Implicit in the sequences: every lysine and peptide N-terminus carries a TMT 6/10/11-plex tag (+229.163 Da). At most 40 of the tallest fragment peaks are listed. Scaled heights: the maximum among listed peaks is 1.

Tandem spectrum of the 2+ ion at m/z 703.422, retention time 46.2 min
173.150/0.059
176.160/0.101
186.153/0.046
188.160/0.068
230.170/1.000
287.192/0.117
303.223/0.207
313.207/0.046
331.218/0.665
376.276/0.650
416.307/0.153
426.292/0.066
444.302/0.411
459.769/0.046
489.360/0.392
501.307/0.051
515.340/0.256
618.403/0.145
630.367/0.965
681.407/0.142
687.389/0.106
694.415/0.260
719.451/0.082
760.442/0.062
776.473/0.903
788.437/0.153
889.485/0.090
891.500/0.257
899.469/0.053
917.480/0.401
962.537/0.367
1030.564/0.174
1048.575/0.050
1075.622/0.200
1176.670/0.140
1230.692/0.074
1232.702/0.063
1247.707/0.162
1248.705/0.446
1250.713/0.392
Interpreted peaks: 376.276: y1 +K; 489.360: y2 +I; 618.403: y3 +E; 719.451: y4 +T; 776.473: y5 +G; 891.500: y6 +D; 962.537: y7 +A; 1075.622: y8 +I; 331.218: b1 +T; 444.302: b2 +I; 515.340: b3 +A; 630.367: b4 +D; 687.389: b5 +G; 788.437: b6 +T; 917.480: b7 +E; 1030.564: b8 +I; 426.292: b2-H2O; 899.469: b7-H2O; 303.223: a1; 416.307: a2; 760.442: a6; 889.485: a7; 694.415: precursor-H2O 2+; 230.170: tag ion
ID: TIADGTEIK
ID confidence: high, 99%
Modified residues: only the fixed ones | Molecular formula: C56[13C]8H110N12[15N]2O20 | Calculated mass: 1404.8230 Da | Matched intensity: 80% | Bonds covered: 8 of 8 | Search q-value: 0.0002 | Source protein: Coatomer subunit beta' (beta'COP, O62621) | Taxon: Drosophila melanogaster | Precursor neutral mass: 1404.829 Da | Order not fixed by the main ion series: none

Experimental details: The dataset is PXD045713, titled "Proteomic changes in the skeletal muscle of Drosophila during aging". Derived from Drosophila melanogaster. Sample details: run type: fraction series; strain: w1118; material: thorax (skeletal muscle), male; mixed conditions: age 1 week and 8 weeks; fraction: 12. The protease here was trypsin. Peptides were fragmented with HCD and the spectra were recorded on Orbitrap Fusion.